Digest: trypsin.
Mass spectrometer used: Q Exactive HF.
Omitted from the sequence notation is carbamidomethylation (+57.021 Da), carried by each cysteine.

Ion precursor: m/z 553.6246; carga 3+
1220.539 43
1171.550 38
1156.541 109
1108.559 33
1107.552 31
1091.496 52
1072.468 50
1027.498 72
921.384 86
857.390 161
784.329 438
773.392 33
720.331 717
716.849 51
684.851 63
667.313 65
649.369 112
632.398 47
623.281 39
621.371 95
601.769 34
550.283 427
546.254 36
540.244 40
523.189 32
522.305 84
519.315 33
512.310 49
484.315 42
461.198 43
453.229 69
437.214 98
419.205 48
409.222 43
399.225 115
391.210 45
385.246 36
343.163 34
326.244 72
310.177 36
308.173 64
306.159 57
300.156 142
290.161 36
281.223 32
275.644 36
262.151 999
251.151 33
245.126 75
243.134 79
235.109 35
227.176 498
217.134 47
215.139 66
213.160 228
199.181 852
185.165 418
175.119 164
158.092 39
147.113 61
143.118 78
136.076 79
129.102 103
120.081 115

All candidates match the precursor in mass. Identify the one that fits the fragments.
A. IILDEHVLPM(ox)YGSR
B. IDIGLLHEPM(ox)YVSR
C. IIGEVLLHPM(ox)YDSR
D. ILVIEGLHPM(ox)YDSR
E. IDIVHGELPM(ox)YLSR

It is D, ILVIEGLHPM(ox)YDSR.

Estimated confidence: almost certain
Marked peaks: 136.076 -> imm(Y), 158.092 -> y1-NH3, 175.119 -> y1, 185.165 -> internal-LV-CO, 199.181 -> a2, 213.160 -> internal-LV, 215.139 -> internal-IE-CO, 227.176 -> b2, 243.134 -> internal-IE, 245.126 -> y2-NH3, 251.151 -> internal-LH, 262.151 -> y2, 300.156 -> internal-IEG, 308.173 -> internal-GLH, 326.244 -> b3, 399.225 -> internal-VIEG, 437.214 -> internal-EGLH, 461.198 -> y7(2+), 523.189 -> internal-PM(ox)YD, 540.244 -> y4, 546.254 -> y9(2+), 601.769 -> y10-H2O(2+), 623.281 -> y5-CH4SO, 667.313 -> y11(2+), 684.851 -> y12-CH4SO(2+), 716.849 -> y12(2+), 720.331 -> y6-CH4SO, 773.392 -> y13(2+), 784.329 -> y6, 857.390 -> y7-CH4SO, 921.384 -> y7, 1027.498 -> y9-CH4SO, 1091.496 -> y9, 1156.541 -> y10-CH4SO, 1220.539 -> y10